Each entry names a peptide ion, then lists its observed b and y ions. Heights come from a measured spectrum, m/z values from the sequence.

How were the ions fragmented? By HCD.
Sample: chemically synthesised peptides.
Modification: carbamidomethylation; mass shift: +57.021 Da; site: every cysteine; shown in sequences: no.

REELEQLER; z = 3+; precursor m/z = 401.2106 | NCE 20
175.119 | 13.00 = y1
209.126 | 4.00 = y3(2+)
264.642 | 4.00 = b4(2+)
273.156 | 7.00 = y4(2+)
286.151 | 9.00 = b2
304.162 | 27.00 = y2
329.164 | 15.00 = b5(2+)
337.677 | 3.00 = y5(2+)
393.193 | 2.00 = b6(2+)
415.194 | 64.99 = b3
417.246 | 56.98 = y3
528.278 | 100.00 = b4
545.304 | 62.01 = y4
657.320 | 42.99 = b5
674.347 | 15.00 = y5
785.379 | 12.00 = b6

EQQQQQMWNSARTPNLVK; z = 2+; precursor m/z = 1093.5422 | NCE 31
147.113 | 17.24 = y1
246.181 | 37.94 = y2
258.108 | 28.74 = b2
359.265 | 16.09 = y3
386.167 | 16.09 = b3
514.226 | 14.94 = b4
570.361 | 70.12 = y5
642.284 | 12.65 = b5
671.409 | 34.47 = y6
770.343 | 10.35 = b6
827.510 | 50.59 = y7
898.547 | 36.79 = y8
900.962 | 16.09 = y15(2+)
964.992 | 39.09 = y16(2+)
985.579 | 43.68 = y9
1099.622 | 100.00 = y10
1285.701 | 86.23 = y11
1416.742 | 45.97 = y12
1544.800 | 37.94 = y13
1672.859 | 11.49 = y14

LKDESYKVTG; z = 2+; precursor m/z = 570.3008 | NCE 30
177.087 | 62.01 = y2
242.186 | 46.00 = b2
276.155 | 7.00 = y3
357.213 | 13.00 = b3
404.250 | 16.00 = y4
482.261 | 26.00 = b8(2+)
486.256 | 8.00 = b4
513.759 | 81.98 = y9(2+)
532.785 | 31.01 = b9(2+)
567.314 | 13.00 = y5
654.346 | 18.01 = y6
736.351 | 12.00 = b6
783.388 | 16.00 = y7
864.446 | 26.00 = b7
898.415 | 100.00 = y8
963.515 | 27.00 = b8

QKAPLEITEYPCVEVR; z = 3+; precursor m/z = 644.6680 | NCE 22
274.187 | 3.00 = y2
328.198 | 1.00 = b3
334.192 | 2.00 = b6(2+)
380.195 | 42.99 = y6(2+)
390.734 | 5.00 = b7(2+)
403.230 | 3.00 = y3
441.258 | 6.00 = b8(2+)
461.726 | 17.00 = y7(2+)
502.298 | 1.00 = y4
505.779 | 24.00 = b9(2+)
526.247 | 2.00 = y8(2+)
576.771 | 6.00 = y9(2+)
587.311 | 23.00 = b10(2+)
633.313 | 4.00 = y10(2+)
635.838 | 2.00 = b11(2+)
662.329 | 5.00 = y5
667.377 | 5.00 = b6
759.382 | 100.00 = y6
780.461 | 6.00 = b7
879.443 | 3.00 = b15(2+)
881.509 | 2.00 = b8
922.445 | 25.00 = y7
1010.552 | 14.00 = b9
1051.488 | 10.00 = y8
1152.535 | 5.00 = y9
1173.615 | 8.00 = b10

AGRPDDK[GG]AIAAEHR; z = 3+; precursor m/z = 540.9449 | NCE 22
129.066 | 3.00 = b2
175.119 | 6.00 = y1
285.167 | 6.00 = b3
292.151 | 8.00 = y5(2+)
312.178 | 7.00 = y2
348.693 | 18.99 = y6(2+)
384.212 | 5.00 = y7(2+)
427.709 | 18.99 = b7(2+)
441.220 | 13.00 = y3
463.228 | 62.01 = b8(2+)
497.247 | 14.00 = b5
505.281 | 18.01 = y8(2+)
512.258 | 36.01 = y4
519.770 | 87.01 = b9(2+)
555.289 | 33.01 = b10(2+)
583.295 | 100.00 = y5
590.807 | 10.00 = b11(2+)
612.274 | 10.00 = b6
655.328 | 14.00 = b12(2+)
696.379 | 41.99 = y6
723.858 | 5.00 = b13(2+)
767.416 | 18.01 = y7
925.449 | 22.00 = b8

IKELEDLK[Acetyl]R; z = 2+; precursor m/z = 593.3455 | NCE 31
175.119 | 5.00 = y1
242.186 | 15.00 = b2
345.224 | 2.00 = y2
371.229 | 14.00 = b3
458.309 | 13.00 = y3
484.313 | 2.00 = b4
536.803 | 54.00 = y8(2+)
573.336 | 14.00 = y4
613.356 | 1.00 = b5
702.378 | 23.00 = y5
728.383 | 2.00 = b6
815.462 | 40.99 = y6
944.505 | 100.00 = y7
1072.600 | 6.00 = y8

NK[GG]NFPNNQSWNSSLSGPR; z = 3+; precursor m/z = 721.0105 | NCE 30
175.119 | 12.00 = y1
329.193 | 18.99 = y3
357.188 | 25.00 = b2
416.225 | 30.00 = y4
471.231 | 14.00 = b3
529.309 | 13.00 = y5
616.341 | 42.99 = y6
618.299 | 30.00 = b4
703.373 | 60.99 = y7
715.352 | 8.00 = b5
772.366 | 17.00 = y14(2+)
817.416 | 100.00 = y8
829.395 | 17.00 = b6
845.900 | 7.00 = y15(2+)
1003.496 | 50.00 = y9
1090.528 | 60.99 = y10
1158.529 | 7.00 = b9
1218.586 | 8.00 = y11

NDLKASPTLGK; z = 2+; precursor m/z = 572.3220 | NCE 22
147.113 | 7.00 = y1
204.134 | 22.00 = y2
230.077 | 28.00 = b2
315.166 | 6.00 = b6(2+)
317.218 | 7.00 = y3
343.161 | 37.99 = b3
401.245 | 6.00 = y8(2+)
457.787 | 100.00 = y9(2+)
471.256 | 4.00 = b4
499.269 | 2.00 = b10(2+)
515.319 | 22.00 = y5
542.293 | 11.00 = b5
602.351 | 20.00 = y6
629.325 | 8.00 = b6
673.388 | 54.98 = y7
801.483 | 30.00 = y8
827.426 | 4.00 = b8
914.567 | 8.00 = y9
940.510 | 10.00 = b9
997.531 | 5.00 = b10